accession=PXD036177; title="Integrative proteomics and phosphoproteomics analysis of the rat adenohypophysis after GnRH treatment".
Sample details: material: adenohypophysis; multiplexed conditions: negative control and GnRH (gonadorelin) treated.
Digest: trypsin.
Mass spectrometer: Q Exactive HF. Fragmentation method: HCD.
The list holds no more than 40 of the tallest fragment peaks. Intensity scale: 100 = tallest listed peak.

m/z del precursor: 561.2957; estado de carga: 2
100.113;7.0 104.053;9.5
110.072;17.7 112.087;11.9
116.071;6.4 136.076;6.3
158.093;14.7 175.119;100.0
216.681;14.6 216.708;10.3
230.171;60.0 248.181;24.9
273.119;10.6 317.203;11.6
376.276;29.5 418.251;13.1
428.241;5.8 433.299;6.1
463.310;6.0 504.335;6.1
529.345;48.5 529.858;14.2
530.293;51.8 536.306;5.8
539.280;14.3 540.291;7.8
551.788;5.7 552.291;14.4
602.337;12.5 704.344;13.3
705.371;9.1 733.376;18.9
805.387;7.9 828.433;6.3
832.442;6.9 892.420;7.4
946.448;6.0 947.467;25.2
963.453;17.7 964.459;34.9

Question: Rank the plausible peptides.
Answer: (+229.16)-STPSMVDR
Probability correct: 0.99

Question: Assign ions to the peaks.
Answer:
y1	175.119
whole tag	230.171
b7	947.467
b5	733.376
y1-NH3	158.093
prec-H2O²⁺	552.291
y6	704.344
b2	418.251
b4	602.337
immonium R-NH3	112.087
b1	317.203
y2-NH3	273.119
immonium M	104.053
y7	805.387
b6	832.442

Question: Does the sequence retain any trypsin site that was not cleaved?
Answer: Missed cleavages: none.

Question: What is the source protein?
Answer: Tetratricopeptide repeat protein 39C (Ttc39c, Q0VGK2), residues 60 to 67.